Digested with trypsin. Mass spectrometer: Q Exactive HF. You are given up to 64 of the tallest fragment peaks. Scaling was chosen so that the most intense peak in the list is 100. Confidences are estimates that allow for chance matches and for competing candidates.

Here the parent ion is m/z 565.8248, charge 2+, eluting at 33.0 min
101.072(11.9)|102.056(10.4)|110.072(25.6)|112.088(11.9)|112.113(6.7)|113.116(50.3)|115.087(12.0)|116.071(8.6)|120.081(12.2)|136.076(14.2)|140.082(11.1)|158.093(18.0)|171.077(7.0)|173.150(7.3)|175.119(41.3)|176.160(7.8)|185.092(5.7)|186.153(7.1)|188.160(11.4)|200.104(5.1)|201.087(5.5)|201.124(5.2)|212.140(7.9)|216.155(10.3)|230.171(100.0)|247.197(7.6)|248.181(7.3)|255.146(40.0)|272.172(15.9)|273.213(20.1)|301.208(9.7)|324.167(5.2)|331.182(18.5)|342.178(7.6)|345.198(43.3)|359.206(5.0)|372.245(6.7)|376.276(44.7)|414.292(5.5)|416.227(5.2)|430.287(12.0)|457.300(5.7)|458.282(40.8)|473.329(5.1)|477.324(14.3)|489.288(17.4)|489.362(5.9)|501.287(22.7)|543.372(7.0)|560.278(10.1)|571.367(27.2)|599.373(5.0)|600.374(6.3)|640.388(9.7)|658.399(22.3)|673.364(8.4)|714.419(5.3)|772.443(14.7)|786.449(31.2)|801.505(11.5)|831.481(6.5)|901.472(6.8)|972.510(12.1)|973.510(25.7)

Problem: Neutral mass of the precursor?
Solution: 1129.635 Da [(m/z − 1.00728) × 2].

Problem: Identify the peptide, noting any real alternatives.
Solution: (tmt)-DLISNSPR
Estimated confidence: very high

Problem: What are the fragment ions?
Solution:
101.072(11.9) ?|102.056(10.4) ?|110.072(25.6) ?|112.088(11.9) imm(R-NH3)|112.113(6.7) ?|113.116(50.3) ?|115.087(12.0) ?|116.071(8.6) ?|120.081(12.2) ?|136.076(14.2) ?|140.082(11.1) ?|158.093(18.0) y1-NH3|171.077(7.0) ?|173.150(7.3) ?|175.119(41.3) y1|176.160(7.8) ?|185.092(5.7) ?|186.153(7.1) ?|188.160(11.4) ?|200.104(5.1) ?|201.087(5.5) ?|201.124(5.2) ?|212.140(7.9) ?|216.155(10.3) ?|230.171(100.0) cleaved tag|247.197(7.6) ?|248.181(7.3) ?|255.146(40.0) y2-NH3|272.172(15.9) y2|273.213(20.1) ?|301.208(9.7) ?|324.167(5.2) ?|331.182(18.5) ?|342.178(7.6) y3-NH3|345.198(43.3) b1|359.206(5.0) y3|372.245(6.7) ?|376.276(44.7) ?|414.292(5.5) ?|416.227(5.2) ?|430.287(12.0) a2|457.300(5.7) ?|458.282(40.8) b2|473.329(5.1) ?|477.324(14.3) ?|489.288(17.4) ?|489.362(5.9) ?|501.287(22.7) ?|543.372(7.0) a3|560.278(10.1) y5|571.367(27.2) b3|599.373(5.0) ?|600.374(6.3) ?|640.388(9.7) b4-H2O|658.399(22.3) b4|673.364(8.4) y6|714.419(5.3) ?|772.443(14.7) b5|786.449(31.2) y7|801.505(11.5) ?|831.481(6.5) ?|901.472(6.8) ?|972.510(12.1) ?|973.510(25.7) ?

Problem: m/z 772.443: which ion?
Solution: The ion at m/z 772.443 is b5, corresponding to the first 5 residues (DLISN), charge 1+.

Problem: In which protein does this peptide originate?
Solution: DNA-directed RNA polymerase II subunit RPB3 (Polr2c, P97760), residues 119 to 126 (shared; other genes: 1).

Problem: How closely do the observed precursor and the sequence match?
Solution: Since the calculated m/z is 565.8220, the error works out to +5.0 ppm.

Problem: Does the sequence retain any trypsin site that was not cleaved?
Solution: No, none.